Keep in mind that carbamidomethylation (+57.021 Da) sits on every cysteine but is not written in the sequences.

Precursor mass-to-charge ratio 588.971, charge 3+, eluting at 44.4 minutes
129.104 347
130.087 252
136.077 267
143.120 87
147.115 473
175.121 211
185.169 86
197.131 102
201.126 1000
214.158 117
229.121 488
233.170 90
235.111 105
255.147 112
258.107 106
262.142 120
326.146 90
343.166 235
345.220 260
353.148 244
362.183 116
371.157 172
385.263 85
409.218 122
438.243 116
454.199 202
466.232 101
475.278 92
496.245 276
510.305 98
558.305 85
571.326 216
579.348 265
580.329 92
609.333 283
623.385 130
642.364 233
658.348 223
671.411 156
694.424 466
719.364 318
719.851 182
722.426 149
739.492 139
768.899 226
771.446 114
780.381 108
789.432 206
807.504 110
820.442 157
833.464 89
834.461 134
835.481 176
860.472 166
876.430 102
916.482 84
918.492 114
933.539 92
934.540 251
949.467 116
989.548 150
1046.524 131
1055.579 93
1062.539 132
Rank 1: DLVGMGHHFLPSEPTK - 0.90
Elemental formula: C79H121N21O23S; Intensity explained: 32%; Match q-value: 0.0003; From protein: Polyhomeotic-like protein 2 (PHC2, Q8IXK0); Taxon: Homo sapiens; Observed mass: 1763.891 Da
Fragment assignments:
mz,ion
129.10,y1-H2O
130.09,y1-NH3
147.12,y1
201.13,a2
229.12,b2
345.22,y3
658.35,y6
719.36,y13^2
768.90,y14^2
771.45,y7
1055.58,y9

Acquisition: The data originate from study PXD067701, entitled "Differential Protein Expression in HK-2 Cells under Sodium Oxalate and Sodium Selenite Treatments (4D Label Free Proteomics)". organism=Homo sapiens. Conditions of this sample: strain: HK-2; material: cells. The proteins were cleaved with trypsin. Run on Q Exactive, fragmented with HCD.